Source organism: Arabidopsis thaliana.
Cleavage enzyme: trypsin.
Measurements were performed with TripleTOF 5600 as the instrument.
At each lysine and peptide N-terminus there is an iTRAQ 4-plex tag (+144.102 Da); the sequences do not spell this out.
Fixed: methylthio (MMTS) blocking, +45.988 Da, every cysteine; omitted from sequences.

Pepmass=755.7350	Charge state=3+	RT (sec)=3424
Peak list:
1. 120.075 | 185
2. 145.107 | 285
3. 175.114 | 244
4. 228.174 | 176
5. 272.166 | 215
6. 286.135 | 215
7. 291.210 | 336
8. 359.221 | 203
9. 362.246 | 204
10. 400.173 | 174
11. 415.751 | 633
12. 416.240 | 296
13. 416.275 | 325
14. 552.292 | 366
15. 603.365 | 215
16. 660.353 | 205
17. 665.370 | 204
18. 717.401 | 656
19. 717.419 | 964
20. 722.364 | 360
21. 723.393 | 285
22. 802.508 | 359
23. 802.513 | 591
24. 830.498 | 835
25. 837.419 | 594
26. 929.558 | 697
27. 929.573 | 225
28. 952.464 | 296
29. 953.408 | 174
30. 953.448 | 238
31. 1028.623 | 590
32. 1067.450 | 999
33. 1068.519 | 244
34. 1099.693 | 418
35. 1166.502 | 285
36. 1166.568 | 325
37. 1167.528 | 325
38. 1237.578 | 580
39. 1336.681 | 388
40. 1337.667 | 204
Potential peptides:
  KGENLVVAVDDDGLFTER (99%)
Mods: only the fixed ones
Calculated mass: 2264.1892 Da
Precursor mass error: -2.7 ppm
Matched intensity: 46%
Backbone bonds with an ion: 10 of 17
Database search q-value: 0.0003
Order taken from the database: K1-E3, D12-G13, F15-R18
Ion assignments: {"y4": 552.292, "y5": 665.370, "y7": 837.419, "y9": 1067.450, "y11": 1237.578, "b3": 603.365, "b4": 717.419, "b5": 830.498, "b5(2+)": 415.751, "b6": 929.573, "b7": 1028.623, "b8": 1099.693, "a5": 802.508}